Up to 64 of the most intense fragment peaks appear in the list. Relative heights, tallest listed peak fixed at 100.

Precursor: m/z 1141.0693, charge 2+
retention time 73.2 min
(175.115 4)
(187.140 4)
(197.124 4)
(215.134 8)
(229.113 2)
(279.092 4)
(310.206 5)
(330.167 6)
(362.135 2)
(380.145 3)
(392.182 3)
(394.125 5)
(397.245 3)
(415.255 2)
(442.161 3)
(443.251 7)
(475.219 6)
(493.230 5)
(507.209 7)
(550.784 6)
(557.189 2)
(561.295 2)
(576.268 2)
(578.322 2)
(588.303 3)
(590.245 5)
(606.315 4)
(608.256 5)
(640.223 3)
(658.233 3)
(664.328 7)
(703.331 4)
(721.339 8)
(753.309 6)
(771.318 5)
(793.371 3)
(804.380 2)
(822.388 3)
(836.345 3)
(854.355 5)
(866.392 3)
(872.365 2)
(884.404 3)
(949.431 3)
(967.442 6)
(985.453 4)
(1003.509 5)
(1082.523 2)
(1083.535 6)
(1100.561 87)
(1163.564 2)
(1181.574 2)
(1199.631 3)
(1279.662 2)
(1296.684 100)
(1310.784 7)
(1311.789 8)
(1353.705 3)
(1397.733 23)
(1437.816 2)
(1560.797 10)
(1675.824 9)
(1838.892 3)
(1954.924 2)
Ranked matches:
1. LTLDYDYTPVPPLENMMLR [confident]
PTMs: none
Elemental formula: C103H161N23O31S2
Intensity explained: 76%
Bond coverage: 10 of 18
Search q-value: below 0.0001
Protein: Phage tail protein (GPY51_16900, A0A6L9JRR2)
Protein's organism: Photorhabdus laumondii
Observed mass: 2280.124 Da
Order taken from the database: L1-D4, P12-L13, N15-R19
Interpreted peaks:
(175.115 4) none
(187.140 4) none
(197.124 4) none
(215.134 8) none
(229.113 2) none
(279.092 4) none
(310.206 5) none
(330.167 6) int TLD
(362.135 2) int DYT-H2O
(380.145 3) int DYT
(392.182 3) int LDY
(394.125 5) int DYD
(397.245 3) none
(415.255 2) a4
(442.161 3) int YDY
(443.251 7) b4
(475.219 6) none
(493.230 5) int TLDY
(507.209 7) int LDYD
(550.784 6) y9++
(557.189 2) int DYDY
(561.295 2) none
(576.268 2) none
(578.322 2) a5
(588.303 3) b5-H2O
(590.245 5) none
(606.315 4) b5
(608.256 5) none
(640.223 3) none
(658.233 3) none
(664.328 7) y5
(703.331 4) b6-H2O
(721.339 8) b6
(753.309 6) none
(771.318 5) none
(793.371 3) y6
(804.380 2) none
(822.388 3) none
(836.345 3) none
(854.355 5) none
(866.392 3) b7-H2O
(872.365 2) none
(884.404 3) b7
(949.431 3) none
(967.442 6) b8-H2O
(985.453 4) b8
(1003.509 5) y8
(1082.523 2) none
(1083.535 6) y9-NH3
(1100.561 87) y9
(1163.564 2) b10-H2O
(1181.574 2) b10
(1199.631 3) y10
(1279.662 2) y11-NH3
(1296.684 100) y11
(1310.784 7) none
(1311.789 8) none
(1353.705 3) none
(1397.733 23) y12
(1437.816 2) none
(1560.797 10) y13
(1675.824 9) y14
(1838.892 3) y15
(1954.924 2) none

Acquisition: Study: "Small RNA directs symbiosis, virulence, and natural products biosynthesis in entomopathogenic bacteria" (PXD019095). Sampled organism(s): Photorhabdus laumondii. The peptides come from proteins digested with trypsin. The peptides were measured on Q Exactive.